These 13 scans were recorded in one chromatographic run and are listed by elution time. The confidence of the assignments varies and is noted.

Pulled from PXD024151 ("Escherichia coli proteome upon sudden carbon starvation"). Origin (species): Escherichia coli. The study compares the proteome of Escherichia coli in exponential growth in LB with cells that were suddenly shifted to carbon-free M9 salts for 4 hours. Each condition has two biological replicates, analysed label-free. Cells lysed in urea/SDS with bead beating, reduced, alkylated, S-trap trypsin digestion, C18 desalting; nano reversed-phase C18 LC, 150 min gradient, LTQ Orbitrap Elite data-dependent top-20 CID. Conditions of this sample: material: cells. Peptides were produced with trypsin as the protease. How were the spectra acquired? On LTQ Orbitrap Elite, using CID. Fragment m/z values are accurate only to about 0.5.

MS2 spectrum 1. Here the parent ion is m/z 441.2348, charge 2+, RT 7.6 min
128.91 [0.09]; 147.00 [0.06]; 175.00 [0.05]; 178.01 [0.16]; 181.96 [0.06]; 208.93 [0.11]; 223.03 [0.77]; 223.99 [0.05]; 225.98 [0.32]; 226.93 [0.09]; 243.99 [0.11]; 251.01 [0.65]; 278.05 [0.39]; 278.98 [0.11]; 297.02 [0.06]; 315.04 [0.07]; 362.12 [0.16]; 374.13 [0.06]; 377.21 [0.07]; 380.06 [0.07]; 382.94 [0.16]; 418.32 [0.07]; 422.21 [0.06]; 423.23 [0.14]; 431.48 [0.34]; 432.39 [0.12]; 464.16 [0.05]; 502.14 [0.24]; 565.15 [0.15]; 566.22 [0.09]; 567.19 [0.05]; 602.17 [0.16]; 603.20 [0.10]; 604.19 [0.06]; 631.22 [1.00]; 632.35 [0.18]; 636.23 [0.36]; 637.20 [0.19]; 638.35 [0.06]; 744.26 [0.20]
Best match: HIEGAAQR (firm)
Peak identities: [(175.00, "y1"), (374.13, "y3"), (502.14, "y5"), (631.22, "y6"), (744.26, "y7"), (251.01, "b2"), (380.06, "b3"), (362.12, "b3-H2O"), (223.03, "a2"), (632.35, "y6+i")]

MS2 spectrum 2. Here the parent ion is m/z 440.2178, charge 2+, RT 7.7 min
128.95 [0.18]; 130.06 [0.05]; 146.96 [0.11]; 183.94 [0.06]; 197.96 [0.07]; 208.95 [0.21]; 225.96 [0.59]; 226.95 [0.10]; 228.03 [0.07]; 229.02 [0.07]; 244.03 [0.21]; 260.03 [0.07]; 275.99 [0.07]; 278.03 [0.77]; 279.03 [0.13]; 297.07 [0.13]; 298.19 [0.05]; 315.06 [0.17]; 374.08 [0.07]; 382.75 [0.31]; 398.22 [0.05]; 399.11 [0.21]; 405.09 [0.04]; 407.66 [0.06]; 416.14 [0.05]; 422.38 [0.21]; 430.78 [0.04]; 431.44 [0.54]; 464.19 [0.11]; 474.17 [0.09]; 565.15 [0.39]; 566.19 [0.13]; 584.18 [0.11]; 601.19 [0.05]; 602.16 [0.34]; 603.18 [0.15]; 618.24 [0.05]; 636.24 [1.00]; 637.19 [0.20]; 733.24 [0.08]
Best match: DKATGEMK (firm)
Peak identities: [(146.96, "y1"), (278.03, "y2"), (464.19, "y4"), (565.15, "y5"), (636.24, "y6"), (382.75, "y7(2+)"), (244.03, "b2"), (315.06, "b3"), (416.14, "b4"), (602.16, "b6"), (733.24, "b7"), (128.95, "y1-H2O"), (260.03, "y2-H2O"), (618.24, "y6-H2O"), (225.96, "b2-H2O"), (297.07, "b3-H2O"), (398.22, "b4-H2O"), (399.11, "b4-NH3"), (584.18, "b6-H2O"), (431.44, "prec-H2O(2+)"), (566.19, "y5+i"), (603.18, "b6+i"), (637.19, "y6+i")]

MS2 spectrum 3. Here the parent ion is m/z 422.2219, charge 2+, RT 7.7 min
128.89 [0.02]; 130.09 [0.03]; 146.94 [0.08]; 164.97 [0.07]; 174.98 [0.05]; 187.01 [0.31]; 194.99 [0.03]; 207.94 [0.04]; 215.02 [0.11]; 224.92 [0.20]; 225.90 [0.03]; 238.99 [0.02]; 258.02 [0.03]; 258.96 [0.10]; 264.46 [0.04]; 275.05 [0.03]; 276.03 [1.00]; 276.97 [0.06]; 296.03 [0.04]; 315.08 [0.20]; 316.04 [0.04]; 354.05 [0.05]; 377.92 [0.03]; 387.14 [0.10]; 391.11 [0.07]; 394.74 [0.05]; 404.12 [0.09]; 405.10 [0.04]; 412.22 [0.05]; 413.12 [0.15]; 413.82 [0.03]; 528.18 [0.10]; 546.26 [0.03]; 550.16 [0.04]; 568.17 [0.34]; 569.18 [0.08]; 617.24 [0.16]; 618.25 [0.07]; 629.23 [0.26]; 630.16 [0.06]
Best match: TLTHDTR (firm)
Peak identities: [(174.98, "y1"), (276.03, "y2"), (391.11, "y3"), (528.18, "y4"), (629.23, "y5"), (315.08, "y5(2+)"), (215.02, "b2"), (568.17, "b5"), (258.02, "y2-H2O"), (258.96, "y2-NH3"), (550.16, "b5-H2O"), (187.01, "a2"), (413.12, "prec-H2O(2+)"), (569.18, "b5+i"), (630.16, "y5+i")]

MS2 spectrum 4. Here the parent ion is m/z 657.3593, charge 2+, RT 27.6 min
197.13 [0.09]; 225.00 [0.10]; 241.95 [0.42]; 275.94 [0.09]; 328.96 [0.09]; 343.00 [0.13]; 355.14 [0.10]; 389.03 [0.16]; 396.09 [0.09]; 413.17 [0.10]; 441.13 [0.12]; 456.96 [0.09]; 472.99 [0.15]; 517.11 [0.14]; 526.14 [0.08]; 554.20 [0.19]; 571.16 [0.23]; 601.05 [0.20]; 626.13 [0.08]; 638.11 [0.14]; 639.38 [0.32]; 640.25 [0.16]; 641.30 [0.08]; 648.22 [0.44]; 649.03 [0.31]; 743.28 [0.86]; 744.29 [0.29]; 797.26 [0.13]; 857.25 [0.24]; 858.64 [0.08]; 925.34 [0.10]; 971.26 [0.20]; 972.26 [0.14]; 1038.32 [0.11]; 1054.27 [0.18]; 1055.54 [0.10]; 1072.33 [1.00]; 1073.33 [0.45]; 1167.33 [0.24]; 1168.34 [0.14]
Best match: LKTNNPEQLEK (firm)
Peak identities: [(275.94, "y2"), (389.03, "y3"), (517.11, "y4"), (743.28, "y6"), (857.25, "y7"), (971.26, "y8"), (1072.33, "y9"), (241.95, "b2"), (343.00, "b3"), (456.96, "b4"), (571.16, "b5"), (797.26, "b7"), (925.34, "b8"), (1038.32, "b9"), (1167.33, "b10"), (225.00, "b2-NH3"), (554.20, "b5-NH3"), (648.22, "prec-H2O(2+)"), (744.29, "y6+i"), (972.26, "y8+i"), (1073.33, "y9+i"), (1168.34, "b10+i")]

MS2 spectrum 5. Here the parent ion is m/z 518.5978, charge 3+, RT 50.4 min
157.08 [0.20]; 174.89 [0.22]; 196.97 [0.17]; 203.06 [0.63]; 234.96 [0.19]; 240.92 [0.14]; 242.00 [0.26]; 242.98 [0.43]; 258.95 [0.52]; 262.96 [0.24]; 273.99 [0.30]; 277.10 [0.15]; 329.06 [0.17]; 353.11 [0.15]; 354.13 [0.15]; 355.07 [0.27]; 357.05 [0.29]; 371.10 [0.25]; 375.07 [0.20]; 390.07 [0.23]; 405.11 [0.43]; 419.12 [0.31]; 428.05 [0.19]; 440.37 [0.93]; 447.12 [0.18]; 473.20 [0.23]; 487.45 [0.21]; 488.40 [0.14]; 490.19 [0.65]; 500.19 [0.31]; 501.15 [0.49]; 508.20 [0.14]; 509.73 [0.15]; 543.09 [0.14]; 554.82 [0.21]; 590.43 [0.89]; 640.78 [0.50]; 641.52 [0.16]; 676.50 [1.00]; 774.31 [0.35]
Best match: SDATADQHQLQALR (good)
Peak identities: [(487.45, "y4"), (554.82, "y9(2+)"), (590.43, "y10(2+)"), (640.78, "y11(2+)"), (676.50, "y12(2+)"), (203.06, "b2"), (273.99, "b3"), (375.07, "b4"), (157.08, "y1-H2O"), (357.05, "b4-H2O"), (543.09, "b6-H2O"), (174.89, "y1 or a2")]

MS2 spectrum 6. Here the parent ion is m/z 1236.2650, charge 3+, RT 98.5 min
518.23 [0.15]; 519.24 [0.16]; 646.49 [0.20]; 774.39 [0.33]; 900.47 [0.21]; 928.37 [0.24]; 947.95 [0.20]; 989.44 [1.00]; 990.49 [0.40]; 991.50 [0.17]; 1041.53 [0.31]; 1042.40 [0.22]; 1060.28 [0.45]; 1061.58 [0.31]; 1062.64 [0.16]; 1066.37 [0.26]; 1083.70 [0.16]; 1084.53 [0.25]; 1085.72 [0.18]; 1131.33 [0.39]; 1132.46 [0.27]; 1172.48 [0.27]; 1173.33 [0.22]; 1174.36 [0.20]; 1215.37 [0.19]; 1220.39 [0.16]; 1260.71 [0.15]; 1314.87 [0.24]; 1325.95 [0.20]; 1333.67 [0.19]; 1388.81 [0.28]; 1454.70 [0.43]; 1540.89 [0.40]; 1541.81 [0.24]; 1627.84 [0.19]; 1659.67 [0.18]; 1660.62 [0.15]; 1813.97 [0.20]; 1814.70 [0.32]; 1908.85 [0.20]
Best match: TQLAESGIQLGQSNISGESFSGQQQAASQQQQSQR (good)
Peak identities: [(518.23, "y4"), (646.49, "y5"), (774.39, "y6"), (989.44, "y8"), (1060.28, "y9"), (1131.33, "y10"), (1659.67, "y15"), (1333.67, "y25(2+)"), (928.37, "b9"), (1041.53, "b10"), (1540.89, "b15"), (1627.84, "b16"), (1813.97, "b18"), (900.47, "a9"), (990.49, "y8+i"), (1042.40, "b10+i"), (1132.46, "y10+i"), (1541.81, "b15+i"), (1660.62, "y15+i")]

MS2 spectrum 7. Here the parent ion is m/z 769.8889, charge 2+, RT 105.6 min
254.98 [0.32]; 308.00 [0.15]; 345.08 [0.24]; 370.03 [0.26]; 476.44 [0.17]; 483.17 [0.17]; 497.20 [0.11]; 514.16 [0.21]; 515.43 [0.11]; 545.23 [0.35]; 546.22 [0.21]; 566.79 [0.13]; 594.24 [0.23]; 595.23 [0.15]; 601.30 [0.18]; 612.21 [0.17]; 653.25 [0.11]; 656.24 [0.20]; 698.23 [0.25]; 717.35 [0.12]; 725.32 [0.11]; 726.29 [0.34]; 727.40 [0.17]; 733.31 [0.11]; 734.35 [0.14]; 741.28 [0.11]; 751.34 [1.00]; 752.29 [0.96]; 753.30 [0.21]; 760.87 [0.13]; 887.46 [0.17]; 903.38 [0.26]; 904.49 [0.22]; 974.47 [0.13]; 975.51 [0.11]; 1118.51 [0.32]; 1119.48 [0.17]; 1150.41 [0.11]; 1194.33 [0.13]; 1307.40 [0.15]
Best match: SGYISQGEQLMIGR (firm)
Peak identities: [(345.08, "y3"), (476.44, "y4"), (717.35, "y6"), (903.38, "y8"), (1118.51, "y10"), (726.29, "y13(2+)"), (308.00, "b3"), (1194.33, "b11"), (1307.40, "b12"), (760.87, "prec-H2O(2+)"), (1119.48, "y10+i")]

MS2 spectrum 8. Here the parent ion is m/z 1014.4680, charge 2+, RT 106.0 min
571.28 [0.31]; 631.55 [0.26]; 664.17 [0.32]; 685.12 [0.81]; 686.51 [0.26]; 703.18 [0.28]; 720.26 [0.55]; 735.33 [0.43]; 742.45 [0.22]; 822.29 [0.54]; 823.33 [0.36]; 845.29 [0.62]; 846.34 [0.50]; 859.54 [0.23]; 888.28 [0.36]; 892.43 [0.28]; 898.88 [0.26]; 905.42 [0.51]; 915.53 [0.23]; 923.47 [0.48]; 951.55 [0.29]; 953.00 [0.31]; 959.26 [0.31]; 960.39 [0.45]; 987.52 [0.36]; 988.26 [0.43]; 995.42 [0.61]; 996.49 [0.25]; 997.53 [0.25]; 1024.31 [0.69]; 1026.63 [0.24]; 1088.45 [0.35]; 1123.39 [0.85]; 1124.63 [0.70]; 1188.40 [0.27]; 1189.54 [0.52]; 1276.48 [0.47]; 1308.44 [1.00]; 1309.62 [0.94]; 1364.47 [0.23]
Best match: NMQNTMGQVTTSAEQM(+15.99)LK (good)
Peak identities: [(664.17, "y5"), (735.33, "y6"), (822.29, "y7"), (923.47, "y8"), (1024.31, "y9"), (1123.39, "y10"), (1308.44, "y12"), (720.26, "b6"), (905.42, "b8"), (1364.47, "b13"), (703.18, "b6-NH3"), (888.28, "b8-NH3"), (1188.40, "b11-H2O"), (823.33, "y7+i"), (1309.62, "y12+i")]

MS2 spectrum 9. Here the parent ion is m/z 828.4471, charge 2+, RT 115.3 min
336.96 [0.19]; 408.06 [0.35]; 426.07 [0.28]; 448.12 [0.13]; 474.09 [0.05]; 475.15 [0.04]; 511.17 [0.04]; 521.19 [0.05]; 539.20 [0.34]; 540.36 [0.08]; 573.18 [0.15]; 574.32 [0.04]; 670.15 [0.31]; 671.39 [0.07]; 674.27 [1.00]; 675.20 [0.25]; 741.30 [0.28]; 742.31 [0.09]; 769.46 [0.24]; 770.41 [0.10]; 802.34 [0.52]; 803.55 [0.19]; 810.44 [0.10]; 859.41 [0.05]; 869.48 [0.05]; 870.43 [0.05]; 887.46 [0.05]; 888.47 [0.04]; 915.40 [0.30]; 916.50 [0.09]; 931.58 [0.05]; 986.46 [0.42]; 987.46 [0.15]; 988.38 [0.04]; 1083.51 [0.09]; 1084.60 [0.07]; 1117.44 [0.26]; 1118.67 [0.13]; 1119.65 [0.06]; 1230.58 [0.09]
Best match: (-17.03)-QGVSALMALKPETATR (firm)
Peak identities: [(448.12, "y4"), (674.27, "y6"), (802.34, "y7"), (915.40, "y8"), (986.46, "y9"), (1117.44, "y10"), (1230.58, "y11"), (426.07, "b5"), (539.20, "b6"), (670.15, "b7"), (741.30, "b8"), (336.96, "b4-H2O"), (408.06, "b5-H2O"), (521.19, "b6-H2O"), (511.17, "a6"), (540.36, "b6+i"), (675.20, "y6+i"), (742.31, "b8+i"), (916.50, "y8+i"), (987.46, "y9+i")]

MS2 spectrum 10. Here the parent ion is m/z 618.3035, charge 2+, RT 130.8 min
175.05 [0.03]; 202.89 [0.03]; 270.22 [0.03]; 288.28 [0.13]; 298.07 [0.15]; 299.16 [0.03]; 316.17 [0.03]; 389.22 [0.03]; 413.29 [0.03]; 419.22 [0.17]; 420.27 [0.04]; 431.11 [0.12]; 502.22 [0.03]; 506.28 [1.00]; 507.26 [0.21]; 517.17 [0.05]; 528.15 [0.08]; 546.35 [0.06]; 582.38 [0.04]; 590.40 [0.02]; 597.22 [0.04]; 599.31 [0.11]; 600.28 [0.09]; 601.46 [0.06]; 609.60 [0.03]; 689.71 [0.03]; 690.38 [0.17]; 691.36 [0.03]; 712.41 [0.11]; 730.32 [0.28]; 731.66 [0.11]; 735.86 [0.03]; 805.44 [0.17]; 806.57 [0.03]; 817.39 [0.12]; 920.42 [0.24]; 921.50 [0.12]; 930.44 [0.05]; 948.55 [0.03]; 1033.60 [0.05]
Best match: DSLDDAISMLR (firm)
Peak identities: [(288.28, "y2"), (419.22, "y3"), (506.28, "y4"), (690.38, "y6"), (805.44, "y7"), (920.42, "y8"), (1033.60, "y9"), (316.17, "b3"), (431.11, "b4"), (546.35, "b5"), (730.32, "b7"), (817.39, "b8"), (948.55, "b9"), (270.22, "y2-H2O"), (298.07, "b3-H2O"), (413.29, "b4-H2O"), (528.15, "b5-H2O"), (599.31, "b6-H2O"), (712.41, "b7-H2O"), (930.44, "b9-H2O"), (420.27, "y3+i"), (507.26, "y4+i"), (691.36, "y6+i"), (806.57, "y7+i"), (921.50, "y8+i")]

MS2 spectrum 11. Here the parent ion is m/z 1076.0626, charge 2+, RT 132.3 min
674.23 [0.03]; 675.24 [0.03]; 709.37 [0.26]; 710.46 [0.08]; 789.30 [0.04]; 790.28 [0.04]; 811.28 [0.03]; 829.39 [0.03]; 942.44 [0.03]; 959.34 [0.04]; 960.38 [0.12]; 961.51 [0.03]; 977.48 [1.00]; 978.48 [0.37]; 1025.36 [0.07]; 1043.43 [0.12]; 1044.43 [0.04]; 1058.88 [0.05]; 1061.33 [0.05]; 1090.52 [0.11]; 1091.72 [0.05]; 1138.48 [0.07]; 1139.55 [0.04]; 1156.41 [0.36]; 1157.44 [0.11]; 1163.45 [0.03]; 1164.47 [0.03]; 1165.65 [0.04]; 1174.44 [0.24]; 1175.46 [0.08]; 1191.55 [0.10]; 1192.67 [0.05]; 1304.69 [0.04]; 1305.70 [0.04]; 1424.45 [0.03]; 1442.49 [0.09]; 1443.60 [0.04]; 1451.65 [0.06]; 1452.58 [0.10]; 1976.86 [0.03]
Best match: LDAEGETMLTIPGNPPNLLR (good)
Peak identities: [(709.37, "y6"), (977.48, "y9"), (1090.52, "y10"), (1191.55, "y11"), (1304.69, "y12"), (1061.33, "b10"), (1174.44, "b11"), (1442.49, "b14"), (1976.86, "b19"), (959.34, "y9-H2O"), (942.44, "b9-H2O"), (1043.43, "b10-H2O"), (1156.41, "b11-H2O"), (1424.45, "b14-H2O"), (960.38, "b9 or y9-NH3"), (710.46, "y6+i"), (978.48, "y9+i"), (1044.43, "b10-H2O+i"), (1091.72, "y10+i"), (1157.44, "b11-H2O+i"), (1175.46, "b11+i"), (1192.67, "y11+i"), (1443.60, "b14+i")]

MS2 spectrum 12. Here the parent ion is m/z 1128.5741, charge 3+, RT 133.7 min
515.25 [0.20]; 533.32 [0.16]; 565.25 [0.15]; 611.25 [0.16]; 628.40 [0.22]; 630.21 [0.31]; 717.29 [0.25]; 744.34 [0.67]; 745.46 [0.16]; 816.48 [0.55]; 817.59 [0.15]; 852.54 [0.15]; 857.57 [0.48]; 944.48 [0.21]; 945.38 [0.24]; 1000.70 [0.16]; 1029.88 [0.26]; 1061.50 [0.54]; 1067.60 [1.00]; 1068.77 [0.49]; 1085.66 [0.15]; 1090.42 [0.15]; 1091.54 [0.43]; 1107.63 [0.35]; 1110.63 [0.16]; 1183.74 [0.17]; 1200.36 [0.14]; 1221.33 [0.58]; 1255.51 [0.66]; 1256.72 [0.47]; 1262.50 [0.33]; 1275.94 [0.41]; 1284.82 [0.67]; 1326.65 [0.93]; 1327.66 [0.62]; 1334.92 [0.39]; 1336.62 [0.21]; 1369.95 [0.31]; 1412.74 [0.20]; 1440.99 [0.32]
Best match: LGEAM(+15.99)QAVQFGNPAERNDIAMGPLINAAALER (good)
Peak identities: [(630.21, "y6"), (744.34, "y7"), (857.57, "y8"), (1067.60, "y10"), (1255.51, "y12"), (1326.65, "y13"), (1061.50, "y20(2+)"), (1284.82, "y24(2+)"), (1369.95, "y26(2+)"), (717.29, "b7"), (816.48, "b8"), (944.48, "b9"), (1091.54, "b10"), (1262.50, "b12"), (1029.88, "b19(2+)"), (628.40, "y12(2+) or b6-H2O"), (745.46, "y7+i"), (817.59, "b8+i"), (1068.77, "y10+i"), (1327.66, "y13+i")]

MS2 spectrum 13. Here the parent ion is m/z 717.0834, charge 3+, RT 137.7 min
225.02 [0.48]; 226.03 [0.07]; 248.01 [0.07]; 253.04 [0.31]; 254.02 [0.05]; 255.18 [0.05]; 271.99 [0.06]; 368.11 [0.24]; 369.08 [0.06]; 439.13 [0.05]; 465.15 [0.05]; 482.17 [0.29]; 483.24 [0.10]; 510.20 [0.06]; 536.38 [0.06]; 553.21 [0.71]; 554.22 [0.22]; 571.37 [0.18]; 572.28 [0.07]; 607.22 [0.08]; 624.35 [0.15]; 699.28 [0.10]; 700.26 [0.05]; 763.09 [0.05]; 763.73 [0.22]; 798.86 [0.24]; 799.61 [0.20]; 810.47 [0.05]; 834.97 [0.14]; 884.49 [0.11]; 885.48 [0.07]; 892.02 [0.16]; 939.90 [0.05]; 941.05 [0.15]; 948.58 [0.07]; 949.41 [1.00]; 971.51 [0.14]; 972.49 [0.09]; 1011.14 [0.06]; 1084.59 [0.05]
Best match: LTPALGQQKLYVLVFTTEK (tentative)
Peak identities: [(798.86, "y13(2+)"), (884.49, "y15(2+)"), (553.21, "b6"), (763.09, "b14(2+)"), (554.22, "b6+i")]